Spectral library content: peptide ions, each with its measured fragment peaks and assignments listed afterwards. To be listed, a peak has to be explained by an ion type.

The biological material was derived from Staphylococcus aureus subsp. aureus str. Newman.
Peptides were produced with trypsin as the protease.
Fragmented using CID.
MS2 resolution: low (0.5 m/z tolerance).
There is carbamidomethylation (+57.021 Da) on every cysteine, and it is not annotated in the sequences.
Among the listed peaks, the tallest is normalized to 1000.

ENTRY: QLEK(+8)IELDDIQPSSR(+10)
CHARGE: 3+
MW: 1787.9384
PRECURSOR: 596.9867
m/z 359.3 | rel 54 | label y(3)
m/z 455.4 | rel 124 | label y(8)-H2O++
m/z 456.2 | rel 1000 | label y(4)
m/z 480.3 | rel 124 | label b(8)-H2O++
m/z 537.8 | rel 406 | label b(9)-H2O++
m/z 546.7 | rel 143 | label b(9)++
m/z 567.3 | rel 59 | label y(5)-NH3
m/z 584.3 | rel 582 | label y(5)
m/z 658.4 | rel 446 | label b(11)-H2O++
m/z 667.5 | rel 243 | label b(11)++
m/z 697.5 | rel 89 | label y(6)
m/z 732.5 | rel 89 | label b(6)-NH3
m/z 774.4 | rel 203 | label y(13)++
m/z 812.4 | rel 83 | label y(7)
m/z 927.4 | rel 51 | label y(8)
m/z 1074.5 | rel 90 | label b(9)-H2O
m/z 1092.7 | rel 72 | label b(9)
Match probability: 99%

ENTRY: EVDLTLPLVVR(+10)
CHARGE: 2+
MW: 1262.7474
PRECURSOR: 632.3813
m/z 201.1 | rel 23 | label a(2)
m/z 229.1 | rel 17 | label b(2)
m/z 284.2 | rel 44 | label y(2)
m/z 344.2 | rel 58 | label b(3)
m/z 383.3 | rel 18 | label y(3)
m/z 429.2 | rel 29 | label a(4)
m/z 439.3 | rel 39 | label b(4)-H2O
m/z 457.2 | rel 84 | label b(4)
m/z 496.4 | rel 15 | label y(4)
m/z 540.3 | rel 281 | label b(5)-H2O
m/z 541.4 | rel 24 | label b(5)-H2O isotope
m/z 558.3 | rel 105 | label b(5)
m/z 593.5 | rel 1000 | label y(5)
m/z 653.4 | rel 181 | label b(6)-H2O
m/z 671.4 | rel 179 | label b(6)
m/z 706.6 | rel 555 | label y(6)
m/z 807.6 | rel 602 | label y(7)
m/z 808.5 | rel 19 | label y(7) isotope
m/z 920.8 | rel 60 | label y(8)
m/z 962.7 | rel 50 | label b(9)-H2O
m/z 980.7 | rel 31 | label b(9)
m/z 1035.7 | rel 203 | label y(9)
m/z 1061.7 | rel 23 | label b(10)-H2O
Match probability: 99%